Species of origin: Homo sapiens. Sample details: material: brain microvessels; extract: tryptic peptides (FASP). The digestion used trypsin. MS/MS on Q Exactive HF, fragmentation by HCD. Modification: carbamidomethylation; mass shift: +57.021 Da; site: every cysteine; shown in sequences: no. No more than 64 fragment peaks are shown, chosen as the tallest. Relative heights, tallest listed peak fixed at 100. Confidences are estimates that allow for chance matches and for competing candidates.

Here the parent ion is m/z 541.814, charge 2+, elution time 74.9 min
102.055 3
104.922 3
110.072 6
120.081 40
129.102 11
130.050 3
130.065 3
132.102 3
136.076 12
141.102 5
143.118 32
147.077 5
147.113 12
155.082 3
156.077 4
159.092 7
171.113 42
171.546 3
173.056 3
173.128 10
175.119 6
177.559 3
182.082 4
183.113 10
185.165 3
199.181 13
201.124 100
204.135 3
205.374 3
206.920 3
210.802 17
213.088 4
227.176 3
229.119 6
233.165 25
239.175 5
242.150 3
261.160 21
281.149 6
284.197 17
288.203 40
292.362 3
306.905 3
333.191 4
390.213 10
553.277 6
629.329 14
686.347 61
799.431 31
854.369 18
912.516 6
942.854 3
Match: AVILGPEDLR - 99%
Theoretical neutral mass: 1081.6132 Da
Intensity explained: 38%
Bonds covered: 6 of 9
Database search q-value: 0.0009
Protein match: Inverted formin-2 (INF2, Q27J81)
Neutral mass: 1081.613 Da
Interpreted peaks:
102.055 3 Imm-E
104.922 3 unassigned
110.072 6 unassigned
120.081 40 unassigned
129.102 11 unassigned
130.050 3 unassigned
130.065 3 unassigned
132.102 3 unassigned
136.076 12 unassigned
141.102 5 unassigned
143.118 32 a2
147.077 5 unassigned
147.113 12 unassigned
155.082 3 unassigned
156.077 4 unassigned
159.092 7 unassigned
171.113 42 b2
171.546 3 unassigned
173.056 3 unassigned
173.128 10 unassigned
175.119 6 y1
177.559 3 unassigned
182.082 4 unassigned
183.113 10 unassigned
185.165 3 unassigned
199.181 13 unassigned
201.124 100 unassigned
204.135 3 unassigned
205.374 3 unassigned
206.920 3 unassigned
210.802 17 unassigned
213.088 4 unassigned
227.176 3 unassigned
229.119 6 unassigned
233.165 25 unassigned
239.175 5 unassigned
242.150 3 unassigned
261.160 21 unassigned
281.149 6 unassigned
284.197 17 b3
288.203 40 y2
292.362 3 unassigned
306.905 3 unassigned
333.191 4 unassigned
390.213 10 unassigned
553.277 6 unassigned
629.329 14 y5
686.347 61 y6
799.431 31 y7
854.369 18 unassigned
912.516 6 y8
942.854 3 unassigned